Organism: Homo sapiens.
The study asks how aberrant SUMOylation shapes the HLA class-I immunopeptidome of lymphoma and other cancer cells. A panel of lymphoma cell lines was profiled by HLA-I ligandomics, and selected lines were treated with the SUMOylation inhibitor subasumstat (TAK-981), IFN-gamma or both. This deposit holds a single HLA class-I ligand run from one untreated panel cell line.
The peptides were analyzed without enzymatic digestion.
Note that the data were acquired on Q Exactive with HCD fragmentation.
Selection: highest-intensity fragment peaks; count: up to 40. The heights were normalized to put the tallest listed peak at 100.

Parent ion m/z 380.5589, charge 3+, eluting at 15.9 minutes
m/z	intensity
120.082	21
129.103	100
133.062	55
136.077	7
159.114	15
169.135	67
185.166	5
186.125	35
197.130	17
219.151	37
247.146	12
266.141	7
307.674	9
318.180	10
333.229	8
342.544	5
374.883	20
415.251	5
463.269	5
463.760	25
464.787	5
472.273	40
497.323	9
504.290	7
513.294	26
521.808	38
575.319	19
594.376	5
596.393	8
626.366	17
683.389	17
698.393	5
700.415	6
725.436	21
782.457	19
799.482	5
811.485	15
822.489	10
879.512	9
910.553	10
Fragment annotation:
a2	169.135
y1	133.062
y8 2+	472.273
y9 2+	521.808
GK internal	186.125
y9-NH3 2+	513.294
y8-NH3 2+	463.760
prec-NH3 3+	374.883
b2	197.130
b7	822.489
y3	318.180
VLRQ internal	497.323
b8	879.512
y8-H2O 2+	463.269
b5	594.376
Peptide: PVLRQVEGKN
Match confidence: 0.99
Molecular formula: C49H86N16O15; Calculated monoisotopic mass: 1138.6459 Da; Precursor mass error: +7.9 ppm; Bonds covered: 6 of 9; Species: Homo sapiens; Observed mass: 1138.655 Da; Order not fixed by the main ion series: L3-Q5, V6-E7